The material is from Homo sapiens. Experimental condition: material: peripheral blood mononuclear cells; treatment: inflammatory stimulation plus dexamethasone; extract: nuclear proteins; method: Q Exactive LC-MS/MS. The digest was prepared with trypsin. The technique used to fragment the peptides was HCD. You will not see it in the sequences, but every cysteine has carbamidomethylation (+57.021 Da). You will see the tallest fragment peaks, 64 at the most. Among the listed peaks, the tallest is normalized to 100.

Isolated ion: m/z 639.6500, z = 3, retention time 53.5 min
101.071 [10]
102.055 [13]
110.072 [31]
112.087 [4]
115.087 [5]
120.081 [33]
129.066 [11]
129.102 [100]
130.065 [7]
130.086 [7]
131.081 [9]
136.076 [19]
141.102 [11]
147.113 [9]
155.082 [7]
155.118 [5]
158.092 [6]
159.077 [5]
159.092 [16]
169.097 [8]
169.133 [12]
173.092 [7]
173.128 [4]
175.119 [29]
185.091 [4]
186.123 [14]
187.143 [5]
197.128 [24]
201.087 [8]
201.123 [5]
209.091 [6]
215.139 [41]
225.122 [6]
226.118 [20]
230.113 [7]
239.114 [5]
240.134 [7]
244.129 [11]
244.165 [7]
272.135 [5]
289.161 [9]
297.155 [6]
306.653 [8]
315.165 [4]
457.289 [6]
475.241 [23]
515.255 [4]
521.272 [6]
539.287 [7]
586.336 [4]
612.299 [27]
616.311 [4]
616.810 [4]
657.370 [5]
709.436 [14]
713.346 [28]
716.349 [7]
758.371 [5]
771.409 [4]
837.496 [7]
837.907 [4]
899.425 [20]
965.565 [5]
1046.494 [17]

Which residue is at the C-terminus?
R = arginine.

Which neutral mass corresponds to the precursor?
Multiplying (m/z − 1.00728) by 3 gives a neutral mass of 1915.928 Da.

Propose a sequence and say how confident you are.
- EIDKAEGKFWTHWNR | near certain

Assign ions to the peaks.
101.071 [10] n/a
102.055 [13] a1
110.072 [31] imm. H
112.087 [4] imm. R-NH3
115.087 [5] n/a
120.081 [33] imm. F
129.066 [11] n/a
129.102 [100] n/a
130.065 [7] n/a
130.086 [7] n/a
131.081 [9] n/a
136.076 [19] n/a
141.102 [11] n/a
147.113 [9] n/a
155.082 [7] n/a
155.118 [5] n/a
158.092 [6] y1-NH3
159.077 [5] n/a
159.092 [16] imm. W
169.097 [8] n/a
169.133 [12] n/a
173.092 [7] AE-CO internal
173.128 [4] n/a
175.119 [29] y1
185.091 [4] n/a
186.123 [14] GK internal
187.143 [5] n/a
197.128 [24] n/a
201.087 [8] AE internal
201.123 [5] n/a
209.091 [6] n/a
215.139 [41] a2
225.122 [6] b2-H2O
226.118 [20] n/a
230.113 [7] n/a
239.114 [5] TH internal
240.134 [7] n/a
244.129 [11] DK internal
244.165 [7] n/a
272.135 [5] y2-NH3
289.161 [9] y2
297.155 [6] n/a
306.653 [8] y4^2
315.165 [4] DKA internal
457.289 [6] n/a
475.241 [23] y3
515.255 [4] n/a
521.272 [6] n/a
539.287 [7] b5-H2O
586.336 [4] n/a
612.299 [27] y4
616.311 [4] y9^2
616.810 [4] y9^2+i
657.370 [5] n/a
709.436 [14] n/a
713.346 [28] y5
716.349 [7] y11^2
758.371 [5] n/a
771.409 [4] n/a
837.496 [7] n/a
837.907 [4] y13^2
899.425 [20] y6
965.565 [5] n/a
1046.494 [17] y7

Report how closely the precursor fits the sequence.
Using the theoretical m/z of 639.6516, one obtains an error of -2.5 ppm.